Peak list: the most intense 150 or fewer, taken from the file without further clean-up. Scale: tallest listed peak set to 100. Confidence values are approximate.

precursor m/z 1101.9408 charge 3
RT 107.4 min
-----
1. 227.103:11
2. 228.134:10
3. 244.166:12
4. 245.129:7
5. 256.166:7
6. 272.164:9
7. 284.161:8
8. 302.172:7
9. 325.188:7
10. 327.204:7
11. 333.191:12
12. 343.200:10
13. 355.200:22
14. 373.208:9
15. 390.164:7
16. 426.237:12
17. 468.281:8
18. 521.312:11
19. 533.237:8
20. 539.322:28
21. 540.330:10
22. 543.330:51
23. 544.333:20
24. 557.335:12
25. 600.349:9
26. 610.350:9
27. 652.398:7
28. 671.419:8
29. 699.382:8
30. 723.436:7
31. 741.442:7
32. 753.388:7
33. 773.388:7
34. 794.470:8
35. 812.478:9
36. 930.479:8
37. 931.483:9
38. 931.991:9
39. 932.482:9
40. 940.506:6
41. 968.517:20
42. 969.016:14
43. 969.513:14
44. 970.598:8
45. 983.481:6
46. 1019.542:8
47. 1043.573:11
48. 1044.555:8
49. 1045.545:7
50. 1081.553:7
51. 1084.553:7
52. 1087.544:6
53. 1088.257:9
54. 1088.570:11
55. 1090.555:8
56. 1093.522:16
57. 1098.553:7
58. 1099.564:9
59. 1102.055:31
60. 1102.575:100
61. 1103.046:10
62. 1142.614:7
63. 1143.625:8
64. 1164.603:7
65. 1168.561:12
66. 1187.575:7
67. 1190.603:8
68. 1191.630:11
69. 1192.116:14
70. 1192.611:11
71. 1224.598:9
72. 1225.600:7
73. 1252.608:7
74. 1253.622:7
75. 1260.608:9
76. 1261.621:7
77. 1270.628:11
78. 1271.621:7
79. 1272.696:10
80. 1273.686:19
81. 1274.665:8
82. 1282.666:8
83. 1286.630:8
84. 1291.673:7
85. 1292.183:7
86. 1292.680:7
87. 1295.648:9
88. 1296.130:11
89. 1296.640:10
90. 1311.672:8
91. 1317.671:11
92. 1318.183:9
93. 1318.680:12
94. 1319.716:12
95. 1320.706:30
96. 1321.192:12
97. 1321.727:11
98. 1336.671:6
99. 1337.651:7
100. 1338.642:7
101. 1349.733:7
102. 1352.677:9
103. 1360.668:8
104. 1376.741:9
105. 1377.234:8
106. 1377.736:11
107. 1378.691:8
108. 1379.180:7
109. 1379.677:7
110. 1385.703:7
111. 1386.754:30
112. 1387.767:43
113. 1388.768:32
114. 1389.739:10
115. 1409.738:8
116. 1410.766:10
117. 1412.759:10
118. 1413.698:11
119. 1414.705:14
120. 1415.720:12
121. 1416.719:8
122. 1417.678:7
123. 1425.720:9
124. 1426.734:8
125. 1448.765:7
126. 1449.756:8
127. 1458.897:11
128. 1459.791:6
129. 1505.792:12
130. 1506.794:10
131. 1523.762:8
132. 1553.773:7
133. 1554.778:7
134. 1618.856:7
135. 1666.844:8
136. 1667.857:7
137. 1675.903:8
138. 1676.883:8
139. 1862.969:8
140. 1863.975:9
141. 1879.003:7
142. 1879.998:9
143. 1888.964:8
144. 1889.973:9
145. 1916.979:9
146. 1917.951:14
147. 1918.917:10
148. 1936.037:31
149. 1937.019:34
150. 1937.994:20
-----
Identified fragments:
mz,ion
333.19,y2
543.33,y4
272.16,y4²⁺
671.42,y5
970.60,y8
1319.72,y11
1505.79,y12
753.39,y12²⁺
1618.86,y13
1675.90,y14
1936.04,y16
968.52,y16²⁺
1317.67,y24²⁺
1409.74,y26²⁺
302.17,b3
373.21,b4
557.34,b6
741.44,b8
812.48,b9
1045.55,y18-H2O²⁺
1081.55,y19-NH3²⁺
1273.69,y23-NH3²⁺
284.16,b3-H2O
355.20,b4-H2O
468.28,b5-H2O
539.32,b6-H2O
652.40,b7-H2O
723.44,b8-H2O
794.47,b9-H2O
256.17,int(ALA)
540.33,b6-H2O isotope
544.33,y4 isotope
969.02,y16²⁺ isotope
969.51,y16²⁺ 2nd isotope
1318.18,y24²⁺ isotope
1318.68,y24²⁺ 2nd isotope
1506.79,y12 isotope
Peptide matches:
* TISALAIAALAEAATPYGIE[Carbamidomethyl]SFDSVLKPLWK: toss-up, 40%
* TISALAIAALAEAATPYGIESFD[Carbamidomethyl]SVLKPLWK: long shot, 30%
Too few site-determining ions to place the modification firmly.
Precursor neutral mass: 3302.801 Da

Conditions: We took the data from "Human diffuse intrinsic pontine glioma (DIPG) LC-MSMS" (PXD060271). The sample comes from Homo sapiens. enzyme=trypsin. The mass spectrometer used was Q Exactive HF, with HCD as the fragmentation method.